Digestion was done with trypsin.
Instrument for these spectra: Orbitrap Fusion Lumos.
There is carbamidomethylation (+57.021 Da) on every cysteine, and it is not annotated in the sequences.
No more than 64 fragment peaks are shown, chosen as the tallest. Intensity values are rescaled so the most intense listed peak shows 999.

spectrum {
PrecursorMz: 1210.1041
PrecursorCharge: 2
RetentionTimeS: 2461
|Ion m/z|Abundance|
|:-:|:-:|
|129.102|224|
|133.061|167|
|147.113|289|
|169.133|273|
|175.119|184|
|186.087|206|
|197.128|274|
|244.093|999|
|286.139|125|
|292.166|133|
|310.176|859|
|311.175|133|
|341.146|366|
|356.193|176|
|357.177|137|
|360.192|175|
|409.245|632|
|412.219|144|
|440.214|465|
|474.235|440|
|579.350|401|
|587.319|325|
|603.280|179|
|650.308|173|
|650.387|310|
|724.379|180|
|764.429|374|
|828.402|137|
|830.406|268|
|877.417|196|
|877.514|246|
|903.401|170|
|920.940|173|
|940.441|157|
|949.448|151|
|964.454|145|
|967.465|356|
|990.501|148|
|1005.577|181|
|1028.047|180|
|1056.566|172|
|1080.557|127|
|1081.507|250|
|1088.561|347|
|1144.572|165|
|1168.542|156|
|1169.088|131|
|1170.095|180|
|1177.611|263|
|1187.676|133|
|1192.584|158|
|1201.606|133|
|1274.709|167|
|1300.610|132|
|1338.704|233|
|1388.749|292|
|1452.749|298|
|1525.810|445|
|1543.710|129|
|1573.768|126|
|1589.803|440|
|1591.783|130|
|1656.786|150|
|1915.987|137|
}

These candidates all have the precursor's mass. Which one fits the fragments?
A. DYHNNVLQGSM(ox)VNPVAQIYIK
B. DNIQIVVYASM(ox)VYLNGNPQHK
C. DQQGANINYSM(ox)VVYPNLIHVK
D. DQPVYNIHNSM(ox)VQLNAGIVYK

DQPVYNIHNSM(ox)VQLNAGIVYK, option D. The b and y ion matches total 1 for A, 1 for B, 3 for C and 24 for D.

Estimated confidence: 0.99
Annotation:
- b2, 244.093
- y2, 310.176
- y3, 409.245
- b4, 440.214
- y14-CH4SO, 1525.810
- internal-PVYN, 474.235
- y14, 1589.803
- y5, 579.350
- y7, 764.429
- b3, 341.146
- b8, 967.465
- y19++, 1088.561
- internal-PVYNI, 587.319
- y6, 650.387
- y13, 1452.749
- y13-CH4SO, 1388.749
- y1, 147.113
- internal-PV, 197.128
- internal-PV-CO, 169.133
- b7, 830.406
- b9, 1081.507
- y8, 877.514
- y12, 1338.704
- y1-H2O, 129.102
- internal-NA, 186.087
- y9, 1005.577
- internal-PVYNIH, 724.379
- b5, 603.280
- internal-QLN, 356.193
- internal-PVY, 360.192
- b16++, 920.940
- y19-CH4SO++, 1056.566
- y12-CH4SO, 1274.709
- b17-H2O++, 940.441
- b10, 1168.542
- b17++, 949.448
- y17++, 990.501
- a4, 412.219
- b14++, 828.402
- y11-CH4SO, 1187.676
- p-NH3++, 1201.606
- y2-H2O, 292.166
- b14-CH4SO, 1591.783